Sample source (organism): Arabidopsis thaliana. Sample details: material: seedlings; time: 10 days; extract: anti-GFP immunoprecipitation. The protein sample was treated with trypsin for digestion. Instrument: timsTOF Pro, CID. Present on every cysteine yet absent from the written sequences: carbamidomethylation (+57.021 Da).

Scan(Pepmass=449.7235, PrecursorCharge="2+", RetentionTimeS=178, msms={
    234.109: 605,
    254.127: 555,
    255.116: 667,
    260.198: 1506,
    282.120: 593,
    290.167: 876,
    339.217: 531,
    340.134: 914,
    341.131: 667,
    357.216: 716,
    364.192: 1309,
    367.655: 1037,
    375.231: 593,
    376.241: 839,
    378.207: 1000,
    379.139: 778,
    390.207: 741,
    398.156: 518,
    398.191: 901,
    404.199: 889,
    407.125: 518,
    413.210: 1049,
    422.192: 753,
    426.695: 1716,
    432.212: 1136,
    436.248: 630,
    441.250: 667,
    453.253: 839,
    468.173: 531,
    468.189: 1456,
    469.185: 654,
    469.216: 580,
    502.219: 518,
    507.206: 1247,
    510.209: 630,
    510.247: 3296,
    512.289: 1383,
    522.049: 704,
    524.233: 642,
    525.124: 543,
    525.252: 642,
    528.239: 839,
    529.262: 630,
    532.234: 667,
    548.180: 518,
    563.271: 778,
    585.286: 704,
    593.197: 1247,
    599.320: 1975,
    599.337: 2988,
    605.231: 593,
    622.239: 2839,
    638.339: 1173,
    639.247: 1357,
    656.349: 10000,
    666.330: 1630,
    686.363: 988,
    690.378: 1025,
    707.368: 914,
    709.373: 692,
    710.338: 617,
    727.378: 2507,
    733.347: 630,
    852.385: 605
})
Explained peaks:
260.198,y2 +LK
375.231,y3 +D
512.289,y4 +H
599.320,y5 +S
656.349,y6 +G
727.378,y7 +A
364.192,y7++
524.233,b6
639.247,b7 +D
357.216,y3-H2O
638.339,y6-H2O
709.373,y7-H2O
710.338,y7-NH3
282.120,b4-H2O
507.206,b6-NH3
Best hit: GNAGSHDLK
Posterior probability: 99%
Could also be: nothing close
Mods: none
Molecular formula: C36H59N13O14
Monoisotopic mass: 897.4304 Da
Matched intensity: 36%
Order taken from the database: G1-N2, L8-K9